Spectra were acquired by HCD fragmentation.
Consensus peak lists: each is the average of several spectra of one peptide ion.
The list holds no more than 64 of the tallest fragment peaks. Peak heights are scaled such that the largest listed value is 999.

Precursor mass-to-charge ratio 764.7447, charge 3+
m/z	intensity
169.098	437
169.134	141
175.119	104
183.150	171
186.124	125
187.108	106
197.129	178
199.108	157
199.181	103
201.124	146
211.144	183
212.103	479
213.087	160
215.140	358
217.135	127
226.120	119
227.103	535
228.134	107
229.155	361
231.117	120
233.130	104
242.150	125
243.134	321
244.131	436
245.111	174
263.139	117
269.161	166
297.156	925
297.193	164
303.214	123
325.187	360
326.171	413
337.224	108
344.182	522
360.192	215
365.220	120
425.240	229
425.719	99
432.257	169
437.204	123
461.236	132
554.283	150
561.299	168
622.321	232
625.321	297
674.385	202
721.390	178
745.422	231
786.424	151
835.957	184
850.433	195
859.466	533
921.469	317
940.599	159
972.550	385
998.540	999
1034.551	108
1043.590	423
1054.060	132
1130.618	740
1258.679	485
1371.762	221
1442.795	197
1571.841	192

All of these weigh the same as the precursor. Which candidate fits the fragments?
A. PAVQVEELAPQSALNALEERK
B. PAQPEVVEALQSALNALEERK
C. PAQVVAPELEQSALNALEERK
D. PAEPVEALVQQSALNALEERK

Candidate B: PAQPEVVEALQSALNALEERK.

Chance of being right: 0.99
Annotation: 998.54 [y18++] | 297.16 [b3+] | 1130.62 [y10+] | 227.10 [int(PE)] | 859.47 [y7+] | 1258.68 [y11+] | 169.10 [b2+] | 1043.59 [y9+] | 326.17 [int(PEV)] | 972.55 [y8+] | 215.14 [int(LE-CO)] | 243.13 [int(LE)] | 921.47 [b9+] | 625.32 [int(PEVVEA)] | 622.32 [b6+] | 745.42 [y6+] | 425.24 [int(PEVV)] | 1371.76 [y12+] | 674.39 [y5+] | 1442.80 [y13+] | 850.43 [b8+] | 1571.84 [y14+] | 835.96 [y15++] | 721.39 [b7+] | 432.26 [y3+] | 561.30 [y4+] | 269.16 [a3+] | 199.11 [int(PE-CO)] | 786.42 [y14++] | 554.28 [int(PEVVE)] | 1054.06 [y19-NH3++] | 242.15 [int(LQ)] | 303.21 [y2+] | 226.12 [int(QP)] | 1034.55 [b10+] | 228.13 [int(LN)]